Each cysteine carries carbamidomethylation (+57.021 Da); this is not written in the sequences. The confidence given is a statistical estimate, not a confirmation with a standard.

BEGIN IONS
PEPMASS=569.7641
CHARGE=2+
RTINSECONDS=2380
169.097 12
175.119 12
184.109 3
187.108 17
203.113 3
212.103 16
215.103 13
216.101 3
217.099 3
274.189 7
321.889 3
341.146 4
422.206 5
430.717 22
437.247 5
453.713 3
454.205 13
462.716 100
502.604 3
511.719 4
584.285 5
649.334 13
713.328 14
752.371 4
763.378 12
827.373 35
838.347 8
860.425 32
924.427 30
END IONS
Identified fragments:
y1: 175.119
y2: 274.189
y3: 437.247
y4: 584.285
y5: 713.328
y6: 827.373
y7: 924.427
y7++: 462.716
b2: 215.103
y5-CH4SO: 649.334
y6-CH4SO: 763.378
y7-CH4SO: 860.425
y7-CH4SO++: 430.717
y7-H2O++: 453.713
y7-NH3++: 454.205
y8-NH3++: 511.719
a2: 187.108
internal PN-CO: 184.109
internal PN: 212.103
internal PNE: 341.146
Top candidate: VDPNEM[Oxidation]YVR [0.99]
Theoretical neutral mass: 1137.5125 Da; Precursor mass error: +1.0 ppm; Bonds covered: 7 of 8; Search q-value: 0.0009; Order not shown by the fragments: V1-D2

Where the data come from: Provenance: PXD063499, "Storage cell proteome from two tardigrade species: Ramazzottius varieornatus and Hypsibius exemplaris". Species listed for the study: Ramazzottius varieornatus and Hypsibius exemplaris. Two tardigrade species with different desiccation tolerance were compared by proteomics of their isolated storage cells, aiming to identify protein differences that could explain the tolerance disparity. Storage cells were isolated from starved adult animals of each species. Recorded for this sample: material: storage cells; treatment: starved 48 h. Proteolysis: trypsin. Spectra from Orbitrap Exploris 480, fragmentation method HCD.